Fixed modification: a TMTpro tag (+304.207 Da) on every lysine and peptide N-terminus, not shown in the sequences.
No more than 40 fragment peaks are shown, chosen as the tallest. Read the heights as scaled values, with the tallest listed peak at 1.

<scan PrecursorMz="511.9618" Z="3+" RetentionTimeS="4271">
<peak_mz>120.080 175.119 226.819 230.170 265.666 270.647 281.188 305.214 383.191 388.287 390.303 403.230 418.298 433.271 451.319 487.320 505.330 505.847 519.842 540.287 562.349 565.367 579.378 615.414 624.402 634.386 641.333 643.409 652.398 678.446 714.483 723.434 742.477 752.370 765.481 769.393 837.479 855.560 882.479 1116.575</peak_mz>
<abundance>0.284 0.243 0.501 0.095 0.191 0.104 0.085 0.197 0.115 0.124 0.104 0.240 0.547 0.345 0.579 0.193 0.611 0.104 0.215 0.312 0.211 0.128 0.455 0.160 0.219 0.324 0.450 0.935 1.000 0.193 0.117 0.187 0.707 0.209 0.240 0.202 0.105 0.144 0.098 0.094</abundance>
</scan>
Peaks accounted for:
175.119: y1
403.230: y3
540.287: y4
270.647: y4^2
641.333: y5
769.393: y6
882.479: y7
1116.575: y9
418.298: b1
505.330: b2
652.398: b3
765.481: b4
752.370: y6-NH3
487.320: b2-H2O
634.386: b3-H2O
390.303: a1
624.402: a3
120.080: imm. F
305.214: tag ion
Likeliest peptide: LSFLQTHLDR [0.99]
Chemical formula: C63[13C]7H113N17[15N]2O19; Calculated mass: 1532.8636 Da; Precursor error: +0.0 ppm; Explained intensity: 50%; Neutral mass: 1532.864 Da; Residues whose order the peaks leave open: L8-D9
Likely co-fragmented peptide: AGPLVIVQK (3+, m/z 511.67): b2 433.271, y1 451.319, y2 579.378, b4 643.409, y3 678.446, b5 742.477, b6 855.560

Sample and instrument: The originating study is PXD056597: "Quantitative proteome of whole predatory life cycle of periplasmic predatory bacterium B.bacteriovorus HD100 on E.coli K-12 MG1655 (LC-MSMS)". Sample species: Bdellovibrio bacteriovorus HD100. Conditions of this sample: strain: HD100 and K-12 MG1655; material: cell pellet; genotype: wild type; medium: Ca/HEPES buffer. Protease used: trypsin. Instrument used: Orbitrap Fusion Lumos.